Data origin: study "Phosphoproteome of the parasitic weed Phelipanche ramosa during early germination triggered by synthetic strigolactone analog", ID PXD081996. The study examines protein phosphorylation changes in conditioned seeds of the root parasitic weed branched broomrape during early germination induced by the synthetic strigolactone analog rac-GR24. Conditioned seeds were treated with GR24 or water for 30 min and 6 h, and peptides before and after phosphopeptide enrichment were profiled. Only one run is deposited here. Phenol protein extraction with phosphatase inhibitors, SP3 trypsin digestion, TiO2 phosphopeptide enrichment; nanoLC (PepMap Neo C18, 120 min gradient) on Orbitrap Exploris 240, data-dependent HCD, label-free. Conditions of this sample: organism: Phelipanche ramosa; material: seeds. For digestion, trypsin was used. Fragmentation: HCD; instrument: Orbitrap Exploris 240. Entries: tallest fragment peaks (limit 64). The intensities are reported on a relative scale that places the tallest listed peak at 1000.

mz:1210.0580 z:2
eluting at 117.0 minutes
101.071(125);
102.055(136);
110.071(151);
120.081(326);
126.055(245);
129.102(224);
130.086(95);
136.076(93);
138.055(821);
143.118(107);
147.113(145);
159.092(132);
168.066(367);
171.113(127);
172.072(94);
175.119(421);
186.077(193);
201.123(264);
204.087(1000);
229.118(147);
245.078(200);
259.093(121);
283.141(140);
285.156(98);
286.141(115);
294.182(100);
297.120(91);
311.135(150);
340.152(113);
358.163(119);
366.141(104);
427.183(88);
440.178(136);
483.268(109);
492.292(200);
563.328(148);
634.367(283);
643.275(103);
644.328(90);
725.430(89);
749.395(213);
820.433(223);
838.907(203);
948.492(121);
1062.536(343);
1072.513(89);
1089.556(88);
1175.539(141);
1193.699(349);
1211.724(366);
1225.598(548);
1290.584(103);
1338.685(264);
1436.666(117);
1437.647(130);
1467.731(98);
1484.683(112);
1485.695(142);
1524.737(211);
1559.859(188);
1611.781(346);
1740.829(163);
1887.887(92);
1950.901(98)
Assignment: Q[Deamidated]DISSFEGSEIYNQADAAGFIR (very high)
Modifications: deamidation on Q1
Backbone bonds with an ion: 16 of 21
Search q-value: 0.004
Measured neutral mass: 2418.101 Da
Labelled peaks: {"y11": 1225.598, "y1": 175.119, "y15": 1611.781, "y10": 1062.536, "imm. F": 120.081, "y6": 634.367, "y12": 1338.685, "y8": 820.433, "y7": 749.395, "y4": 492.292, "b2": 245.078, "y16": 1740.829, "y5": 563.328, "a1": 102.055, "imm. Q": 101.071, "y9": 948.492, "b3": 358.163, "b3-H2O": 340.152, "y13": 1467.731, "imm. Y": 136.076, "y17": 1887.887, "b4-H2O": 427.183}